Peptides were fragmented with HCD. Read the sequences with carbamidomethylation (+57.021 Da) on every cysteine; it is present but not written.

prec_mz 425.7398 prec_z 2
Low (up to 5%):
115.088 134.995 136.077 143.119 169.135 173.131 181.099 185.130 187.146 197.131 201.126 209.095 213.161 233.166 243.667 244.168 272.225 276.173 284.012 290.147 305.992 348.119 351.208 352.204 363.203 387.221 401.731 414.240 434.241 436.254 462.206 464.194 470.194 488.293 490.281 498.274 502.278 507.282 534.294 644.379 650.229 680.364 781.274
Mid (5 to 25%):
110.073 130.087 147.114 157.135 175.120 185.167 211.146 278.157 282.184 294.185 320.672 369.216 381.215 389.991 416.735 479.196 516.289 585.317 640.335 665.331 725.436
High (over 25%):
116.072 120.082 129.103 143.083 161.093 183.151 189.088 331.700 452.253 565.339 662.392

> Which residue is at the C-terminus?
Lysine, i.e. K.

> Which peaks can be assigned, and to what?
y(1) +K 147.114
y(2) +F 294.185
y(3) +S 381.215
y(4) +A 452.253
y(5) +L 565.339
y(6) +P 662.392
y(6)^2 331.700
b(2) +ST 189.088
y(1)-H2O 129.103
y(1)-NH3 130.087
y(2)-H2O 276.173
y(3)-H2O 363.203
y(4)-H2O 434.241
y(6)-H2O 644.379
a(2) 161.093
prec-H2O^2 416.735
int(LA-CO) 157.135
int(PL-CO) 183.151
int(LA) 185.130
int(PL) 211.146
int(PLA) 282.184
int(PLAS) 369.216
int(PLASF) 516.289
imm. F 120.082

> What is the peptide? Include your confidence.
STPLASFK [secure, 99%]